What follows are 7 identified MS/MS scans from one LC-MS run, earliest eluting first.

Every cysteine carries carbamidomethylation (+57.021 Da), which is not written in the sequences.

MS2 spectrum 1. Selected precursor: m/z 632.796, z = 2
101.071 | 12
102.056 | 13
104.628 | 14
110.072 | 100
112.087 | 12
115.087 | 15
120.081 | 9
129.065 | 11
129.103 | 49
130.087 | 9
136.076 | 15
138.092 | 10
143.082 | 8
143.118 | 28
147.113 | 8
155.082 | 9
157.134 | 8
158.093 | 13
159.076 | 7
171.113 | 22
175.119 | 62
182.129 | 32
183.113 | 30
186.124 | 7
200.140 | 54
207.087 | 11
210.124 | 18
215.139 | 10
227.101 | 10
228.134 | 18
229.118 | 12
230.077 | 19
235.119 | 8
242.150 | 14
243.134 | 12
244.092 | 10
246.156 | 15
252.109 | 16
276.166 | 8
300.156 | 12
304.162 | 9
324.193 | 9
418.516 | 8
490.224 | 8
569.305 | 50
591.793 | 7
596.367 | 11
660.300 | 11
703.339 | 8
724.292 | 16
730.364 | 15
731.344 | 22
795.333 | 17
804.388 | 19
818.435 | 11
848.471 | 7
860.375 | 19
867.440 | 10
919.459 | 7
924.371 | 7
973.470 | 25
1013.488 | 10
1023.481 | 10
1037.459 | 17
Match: QVLEASM[Oxidation]GEER
Confidence in the match: 99%
Theoretical neutral mass: 1263.5765 Da
Explained intensity: 29%
Bond coverage: 7 of 10
Organism: Bordetella bronchiseptica
Residues whose order the peaks leave open: Q1-V2, S6-M7, G8-E9
Assigned peaks:
| m/z | ion |
|---|---|
| 175.119 | y1 |
| 304.162 | y2 |
| 490.224 | y4 |
| 724.292 | y6 |
| 795.333 | y7 |
| 924.371 | y8 |
| 1037.459 | y9 |
| 228.134 | b2 |
| 158.093 | y1-NH3 |
| 660.300 | y6-CH4SO |
| 860.375 | y8-CH4SO |
| 210.124 | b2-H2O |
| 324.193 | b3-NH3 |
| 101.071 | a1 |
| 200.140 | a2 |
| 102.056 | immonium E |
| 112.087 | immonium R-NH3 |

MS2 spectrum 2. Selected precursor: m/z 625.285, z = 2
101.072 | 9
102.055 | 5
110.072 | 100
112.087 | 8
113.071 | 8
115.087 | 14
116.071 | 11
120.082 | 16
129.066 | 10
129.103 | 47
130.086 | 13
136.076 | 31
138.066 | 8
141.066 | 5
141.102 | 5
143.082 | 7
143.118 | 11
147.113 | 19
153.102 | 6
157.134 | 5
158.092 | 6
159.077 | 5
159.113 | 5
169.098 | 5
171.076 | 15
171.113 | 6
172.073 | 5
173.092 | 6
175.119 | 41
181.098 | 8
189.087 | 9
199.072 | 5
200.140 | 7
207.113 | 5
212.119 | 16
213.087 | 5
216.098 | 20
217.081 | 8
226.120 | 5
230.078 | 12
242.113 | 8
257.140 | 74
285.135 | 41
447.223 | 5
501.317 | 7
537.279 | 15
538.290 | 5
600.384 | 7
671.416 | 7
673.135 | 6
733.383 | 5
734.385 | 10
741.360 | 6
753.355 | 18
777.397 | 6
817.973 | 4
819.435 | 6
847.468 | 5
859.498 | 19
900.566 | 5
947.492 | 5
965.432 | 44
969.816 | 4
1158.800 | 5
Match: HFPDTDQAYR
Confidence in the match: 90%
Theoretical neutral mass: 1248.5523 Da
Explained intensity: 51%
Bond coverage: 4 of 9
Organism: Bordetella bronchiseptica
Residues whose order the peaks leave open: H1-F2, P3-D4, T5-D6, Q7-Y9
Assigned peaks:
| m/z | ion |
|---|---|
| 175.119 | y1 |
| 537.279 | y4 |
| 753.355 | y6 |
| 965.432 | y8 |
| 285.135 | b2 |
| 158.092 | y1-NH3 |
| 257.140 | a2 |
| 189.087 | internal DT-CO |
| 199.072 | internal DT-H2O |
| 213.087 | internal PD |
| 217.081 | internal DT |
| 101.072 | immonium Q |
| 110.072 | immonium H |
| 112.087 | immonium R-NH3 |
| 120.082 | immonium F |
| 136.076 | immonium Y |

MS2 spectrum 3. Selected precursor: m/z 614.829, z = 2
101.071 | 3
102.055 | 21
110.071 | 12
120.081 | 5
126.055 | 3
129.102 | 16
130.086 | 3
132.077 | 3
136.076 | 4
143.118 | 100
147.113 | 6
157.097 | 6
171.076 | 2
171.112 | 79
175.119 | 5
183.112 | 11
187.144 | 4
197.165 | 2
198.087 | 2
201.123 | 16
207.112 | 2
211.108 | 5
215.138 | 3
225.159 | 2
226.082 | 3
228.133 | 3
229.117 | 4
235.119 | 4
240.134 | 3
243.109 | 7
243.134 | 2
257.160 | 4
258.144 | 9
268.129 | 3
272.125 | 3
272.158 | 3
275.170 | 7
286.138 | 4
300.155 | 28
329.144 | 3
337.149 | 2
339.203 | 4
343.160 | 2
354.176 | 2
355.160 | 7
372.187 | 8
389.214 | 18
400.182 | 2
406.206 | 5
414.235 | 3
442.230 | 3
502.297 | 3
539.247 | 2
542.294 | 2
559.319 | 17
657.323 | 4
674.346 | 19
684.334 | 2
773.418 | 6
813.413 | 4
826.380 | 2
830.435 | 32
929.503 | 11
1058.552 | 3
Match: GLEVGVDGLNQK
Confidence in the match: 99%
Theoretical neutral mass: 1227.6459 Da
Explained intensity: 82%
Bond coverage: 10 of 11
Organism: Bordetella bronchiseptica
Residues whose order the peaks leave open: G1-L2
Assigned peaks:
| m/z | ion |
|---|---|
| 147.113 | y1 |
| 275.170 | y2 |
| 389.214 | y3 |
| 502.297 | y4 |
| 559.319 | y5 |
| 674.346 | y6 |
| 773.418 | y7 |
| 830.435 | y8 |
| 929.503 | y9 |
| 1058.552 | y10 |
| 171.112 | b2 |
| 300.155 | b3 |
| 129.102 | y1-H2O |
| 130.086 | y1-NH3 |
| 257.160 | y2-H2O |
| 258.144 | y2-NH3 |
| 372.187 | y3-NH3 |
| 542.294 | y5-NH3 |
| 657.323 | y6-NH3 |
| 813.413 | y8-NH3 |
| 143.118 | a2 |
| 272.158 | a3 |
| 157.097 | internal VG |
| 201.123 | internal EV-CO |
| 211.108 | internal EV-H2O |
| 215.138 | internal LE-CO |
| 228.133 | internal LN |
| 229.117 | internal EV |
| 243.109 | internal NQ |
| 243.134 | internal LE |
| 268.129 | internal EVG-H2O |
| 272.125 | internal GVD |
| 286.138 | internal EVG |
| 329.144 | internal GVDG |
| 400.182 | internal DGLN |
| 101.071 | immonium Q |
| 102.055 | immonium E |

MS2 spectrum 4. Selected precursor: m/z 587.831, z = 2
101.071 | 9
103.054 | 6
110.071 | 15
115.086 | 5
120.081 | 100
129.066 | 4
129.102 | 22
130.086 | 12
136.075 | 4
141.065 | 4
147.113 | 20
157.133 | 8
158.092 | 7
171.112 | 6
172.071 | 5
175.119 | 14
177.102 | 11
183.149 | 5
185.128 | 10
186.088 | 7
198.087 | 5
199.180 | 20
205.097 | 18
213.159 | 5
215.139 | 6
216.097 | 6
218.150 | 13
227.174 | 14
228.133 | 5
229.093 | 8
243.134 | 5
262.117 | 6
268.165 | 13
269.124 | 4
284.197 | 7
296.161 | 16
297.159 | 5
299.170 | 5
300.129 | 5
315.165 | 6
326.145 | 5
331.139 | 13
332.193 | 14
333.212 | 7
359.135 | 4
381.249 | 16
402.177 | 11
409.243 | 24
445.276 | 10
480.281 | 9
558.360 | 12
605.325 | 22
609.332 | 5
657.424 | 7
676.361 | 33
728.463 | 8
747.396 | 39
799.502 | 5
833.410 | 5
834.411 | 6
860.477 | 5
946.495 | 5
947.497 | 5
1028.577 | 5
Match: FGGNAAVLLNAK
Confidence in the match: 99%
Theoretical neutral mass: 1173.6506 Da
Explained intensity: 41%
Bond coverage: 10 of 11
Organism: Bordetella bronchiseptica
Residues whose order the peaks leave open: F1-G2
Assigned peaks:
| m/z | ion |
|---|---|
| 147.113 | y1 |
| 218.150 | y2 |
| 332.193 | y3 |
| 445.276 | y4 |
| 558.360 | y5 |
| 657.424 | y6 |
| 728.463 | y7 |
| 799.502 | y8 |
| 205.097 | b2 |
| 262.117 | b3 |
| 129.102 | y1-H2O |
| 130.086 | y1-NH3 |
| 315.165 | y3-NH3 |
| 359.135 | b4-NH3 |
| 177.102 | a2 |
| 229.093 | internal GGN |
| 284.197 | internal AVL |
| 299.170 | internal LNA |
| 300.129 | internal GGNA |
| 120.081 | immonium F |

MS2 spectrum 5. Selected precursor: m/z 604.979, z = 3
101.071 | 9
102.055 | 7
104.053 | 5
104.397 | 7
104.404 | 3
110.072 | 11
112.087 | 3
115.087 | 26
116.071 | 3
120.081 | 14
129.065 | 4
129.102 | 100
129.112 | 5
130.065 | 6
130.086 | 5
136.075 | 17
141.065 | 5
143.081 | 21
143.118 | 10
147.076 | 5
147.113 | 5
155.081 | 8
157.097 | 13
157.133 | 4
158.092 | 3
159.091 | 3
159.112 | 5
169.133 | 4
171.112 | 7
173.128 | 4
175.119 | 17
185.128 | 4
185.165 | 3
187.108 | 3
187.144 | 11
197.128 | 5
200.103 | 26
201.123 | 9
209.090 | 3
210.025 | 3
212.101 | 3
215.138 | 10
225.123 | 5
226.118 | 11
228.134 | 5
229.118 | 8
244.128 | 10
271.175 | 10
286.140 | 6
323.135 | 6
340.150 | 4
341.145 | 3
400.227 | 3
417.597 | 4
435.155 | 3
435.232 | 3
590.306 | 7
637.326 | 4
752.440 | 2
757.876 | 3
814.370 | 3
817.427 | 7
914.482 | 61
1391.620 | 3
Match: AAGVELDDKPGGLTQWR
Confidence in the match: 90%
Theoretical neutral mass: 1811.9166 Da
Explained intensity: 36%
Bond coverage: 7 of 16
Organism: Bordetella bronchiseptica
Residues whose order the peaks leave open: E5-K9, G11-L13, T14-W16
Assigned peaks:
| m/z | ion |
|---|---|
| 175.119 | y1 |
| 590.306 | y4 |
| 817.427 | y7 |
| 914.482 | y8 |
| 757.876 | y13^2+ |
| 143.081 | b2 |
| 200.103 | b3 |
| 158.092 | y1-NH3 |
| 115.087 | a2 |
| 212.101 | internal PGG |
| 228.134 | internal AGV |
| 286.140 | internal GVE |
| 101.071 | immonium Q |
| 102.055 | immonium E |
| 112.087 | immonium R-NH3 |
| 129.112 | immonium R |
| 159.091 | immonium W |

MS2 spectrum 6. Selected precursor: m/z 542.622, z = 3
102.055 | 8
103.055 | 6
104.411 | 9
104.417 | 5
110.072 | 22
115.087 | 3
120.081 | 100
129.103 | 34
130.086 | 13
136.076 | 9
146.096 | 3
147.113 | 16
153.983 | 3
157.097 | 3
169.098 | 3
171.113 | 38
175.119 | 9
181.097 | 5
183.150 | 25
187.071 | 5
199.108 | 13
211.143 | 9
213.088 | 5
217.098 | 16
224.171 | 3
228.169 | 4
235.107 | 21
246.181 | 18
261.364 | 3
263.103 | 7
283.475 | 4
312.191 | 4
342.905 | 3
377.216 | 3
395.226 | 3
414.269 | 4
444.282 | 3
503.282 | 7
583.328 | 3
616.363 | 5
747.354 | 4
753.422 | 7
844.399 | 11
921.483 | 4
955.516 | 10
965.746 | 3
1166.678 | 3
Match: FDPTPLTTHIAGEVK
Confidence in the match: 99%
Theoretical neutral mass: 1624.8461 Da
Explained intensity: 76%
Bond coverage: 8 of 14
Organism: Bordetella bronchiseptica
Residues whose order the peaks leave open: F1-D2, P3-T4, P5-L6, A11-E13
Assigned peaks:
| m/z | ion |
|---|---|
| 147.113 | y1 |
| 246.181 | y2 |
| 503.282 | y5 |
| 616.363 | y6 |
| 753.422 | y7 |
| 377.216 | y7^2+ |
| 955.516 | y9 |
| 583.328 | y11^2+ |
| 263.103 | b2 |
| 129.103 | y1-H2O |
| 130.086 | y1-NH3 |
| 228.169 | y2-H2O |
| 235.107 | a2 |
| 171.113 | internal PT-CO |
| 181.097 | internal PT-H2O |
| 183.150 | internal PL-CO |
| 187.071 | internal GE |
| 199.108 | internal PT |
| 211.143 | internal PL |
| 213.088 | internal DP |
| 312.191 | internal TPL |
| 102.055 | immonium E |
| 110.072 | immonium H |
| 120.081 | immonium F |

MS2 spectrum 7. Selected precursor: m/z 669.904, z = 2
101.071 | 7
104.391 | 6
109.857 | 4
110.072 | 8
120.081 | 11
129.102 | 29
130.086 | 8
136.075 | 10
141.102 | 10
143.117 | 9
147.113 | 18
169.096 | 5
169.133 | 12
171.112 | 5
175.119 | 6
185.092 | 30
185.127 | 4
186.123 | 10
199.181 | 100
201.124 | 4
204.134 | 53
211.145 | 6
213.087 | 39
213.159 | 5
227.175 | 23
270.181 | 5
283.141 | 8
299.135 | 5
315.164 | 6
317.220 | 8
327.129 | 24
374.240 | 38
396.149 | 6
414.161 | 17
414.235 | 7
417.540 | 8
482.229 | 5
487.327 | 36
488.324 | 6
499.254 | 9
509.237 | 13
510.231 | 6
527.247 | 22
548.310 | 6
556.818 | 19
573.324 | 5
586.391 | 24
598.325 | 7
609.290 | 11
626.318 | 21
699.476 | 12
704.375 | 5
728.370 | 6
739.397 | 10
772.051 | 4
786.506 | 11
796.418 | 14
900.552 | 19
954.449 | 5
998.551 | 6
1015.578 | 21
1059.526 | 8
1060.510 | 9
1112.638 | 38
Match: IIPDNSLVIGIGK
Confidence in the match: 99%
Theoretical neutral mass: 1337.7919 Da
Explained intensity: 74%
Bond coverage: 11 of 12
Organism: Bordetella bronchiseptica
Residues whose order the peaks leave open: none
Assigned peaks:
| m/z | ion |
|---|---|
| 147.113 | y1 |
| 204.134 | y2 |
| 317.220 | y3 |
| 374.240 | y4 |
| 487.327 | y5 |
| 586.391 | y6 |
| 699.476 | y7 |
| 786.506 | y8 |
| 900.552 | y9 |
| 1015.578 | y10 |
| 1112.638 | y11 |
| 556.818 | y11^2+ |
| 227.175 | b2 |
| 129.102 | y1-H2O |
| 130.086 | y1-NH3 |
| 186.123 | y2-H2O |
| 998.551 | y10-NH3 |
| 548.310 | y11-NH3^2+ |
| 199.181 | a2 |
| 143.117 | internal IG-CO |
| 171.112 | internal IG |
| 185.092 | internal PD-CO |
| 201.124 | internal SL |
| 211.145 | internal IP |
| 213.087 | internal PD |
| 213.159 | internal LV |
| 270.181 | internal VIG |
| 315.164 | internal NSL |
| 327.129 | internal PDN |
| 414.161 | internal PDNS |
| 414.235 | internal NSLV |
| 527.247 | internal PDNSL |
| 626.318 | internal PDNSLV |

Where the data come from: Species of origin: Bordetella bronchiseptica. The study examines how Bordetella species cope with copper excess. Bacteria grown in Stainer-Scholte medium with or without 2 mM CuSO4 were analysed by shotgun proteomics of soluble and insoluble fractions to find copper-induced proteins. Experimental condition: material: cells; medium: Stainer-Scholte medium. Enzyme: trypsin. The peptides were measured on Q Exactive.